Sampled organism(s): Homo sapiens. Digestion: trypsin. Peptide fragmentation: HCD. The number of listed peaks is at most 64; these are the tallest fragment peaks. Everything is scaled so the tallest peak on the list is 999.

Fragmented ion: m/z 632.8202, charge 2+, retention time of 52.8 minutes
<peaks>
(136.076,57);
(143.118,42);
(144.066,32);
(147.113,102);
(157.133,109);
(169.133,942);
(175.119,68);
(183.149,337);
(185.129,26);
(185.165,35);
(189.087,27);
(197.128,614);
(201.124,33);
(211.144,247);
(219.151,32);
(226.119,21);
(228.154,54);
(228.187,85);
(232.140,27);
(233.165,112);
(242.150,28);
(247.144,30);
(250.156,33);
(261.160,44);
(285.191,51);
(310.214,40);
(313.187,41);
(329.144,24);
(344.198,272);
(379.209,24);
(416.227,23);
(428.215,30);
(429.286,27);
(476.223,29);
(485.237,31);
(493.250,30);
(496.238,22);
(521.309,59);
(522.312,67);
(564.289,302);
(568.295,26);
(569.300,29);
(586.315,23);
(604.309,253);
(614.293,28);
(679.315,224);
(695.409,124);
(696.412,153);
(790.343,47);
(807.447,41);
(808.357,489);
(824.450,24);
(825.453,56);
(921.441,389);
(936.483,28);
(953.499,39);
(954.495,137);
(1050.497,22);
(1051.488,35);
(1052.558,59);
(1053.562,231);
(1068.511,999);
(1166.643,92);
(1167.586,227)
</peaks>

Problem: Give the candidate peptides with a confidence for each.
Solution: PVFIEDANFGR
Reliability: 99%
Alternatives: none in contention

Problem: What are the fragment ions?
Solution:
1068.511 → y9
169.133 → a2
197.128 → b2
808.357 → y7
921.441 → y8
564.289 → y5
344.198 → b3
1167.586 → y10
679.315 → y6
233.165 → int FI-CO
175.119 → y1
790.343 → y7-H2O
261.160 → int FI
1051.488 → y9-NH3
219.151 → int VF-CO
247.144 → int VF
493.250 → y4
476.223 → y4-NH3
232.140 → y2
379.209 → y3
1050.497 → y9-H2O